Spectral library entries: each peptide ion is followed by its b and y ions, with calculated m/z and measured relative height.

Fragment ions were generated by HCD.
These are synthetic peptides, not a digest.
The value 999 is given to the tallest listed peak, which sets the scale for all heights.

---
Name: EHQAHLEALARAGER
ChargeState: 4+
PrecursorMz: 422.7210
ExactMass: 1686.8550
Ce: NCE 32
peaks:
- [175.119, 190, "y1"]
- [267.109, 100, "b2"]
- [302.135, 30, "b5²⁺"]
- [330.183, 40, "y6²⁺"]
- [358.677, 20, "b6²⁺"]
- [361.183, 60, "y3"]
- [386.725, 100, "y7²⁺"]
- [395.167, 50, "b3"]
- [408.227, 240, "y11³⁺"]
- [422.243, 699, "y8²⁺"]
- [431.906, 50, "y12³⁺"]
- [432.220, 160, "y4"]
- [466.204, 40, "b4"]
- [474.592, 40, "y13³⁺"]
- [486.765, 999, "y9²⁺"]
- [505.255, 20, "b14³⁺"]
- [520.278, 30, "y14³⁺"]
- [543.307, 759, "y10²⁺"]
- [603.263, 30, "b5"]
- [611.836, 180, "y11²⁺"]
- [647.355, 60, "y12²⁺"]
- [711.384, 10, "y13²⁺"]

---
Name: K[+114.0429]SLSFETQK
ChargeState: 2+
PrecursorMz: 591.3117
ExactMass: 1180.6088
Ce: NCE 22
peaks:
- [147.113, 280, "y1"]
- [275.171, 160, "y2"]
- [330.177, 410, "b2"]
- [376.219, 290, "y3"]
- [443.261, 470, "b3"]
- [505.262, 240, "y4"]
- [530.293, 130, "b4"]
- [652.330, 340, "y5"]
- [677.362, 120, "b5"]
- [739.362, 769, "y6"]
- [806.404, 250, "b6"]
- [852.446, 999, "y7"]
- [907.452, 140, "b7"]
- [939.478, 420, "y8"]
- [1035.510, 150, "b8"]

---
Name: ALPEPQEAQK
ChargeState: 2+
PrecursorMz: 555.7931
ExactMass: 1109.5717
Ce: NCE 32
peaks:
- [147.113, 30, "y1"]
- [185.128, 70, "b2"]
- [275.171, 20, "y2"]
- [346.208, 30, "y3"]
- [350.685, 200, "y6²⁺"]
- [463.733, 440, "y8²⁺"]
- [475.251, 50, "y4"]
- [603.310, 20, "y5"]
- [700.362, 999, "y6"]
- [829.405, 70, "y7"]
- [926.458, 270, "y8"]

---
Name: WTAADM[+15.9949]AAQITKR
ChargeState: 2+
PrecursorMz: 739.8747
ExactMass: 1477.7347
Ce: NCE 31
peaks:
- [175.119, 579, "y1"]
- [288.134, 360, "b2"]
- [303.214, 130, "y2"]
- [359.171, 200, "b3"]
- [394.243, 100, "y7²⁺"]
- [404.262, 390, "y3"]
- [430.208, 420, "b4"]
- [467.761, 240, "y8²⁺"]
- [517.346, 290, "y4"]
- [525.274, 210, "y9²⁺"]
- [545.235, 300, "b5"]
- [560.793, 290, "y10²⁺"]
- [596.311, 999, "y11²⁺"]
- [645.404, 380, "y5"]
- [646.835, 599, "y12²⁺"]
- [692.271, 90, "b6"]
- [716.441, 509, "y6"]
- [787.478, 829, "y7"]
- [934.514, 929, "y8"]
- [1049.541, 500, "y9"]
- [1120.578, 460, "y10"]
- [1191.615, 589, "y11"]
- [1292.663, 150, "y12"]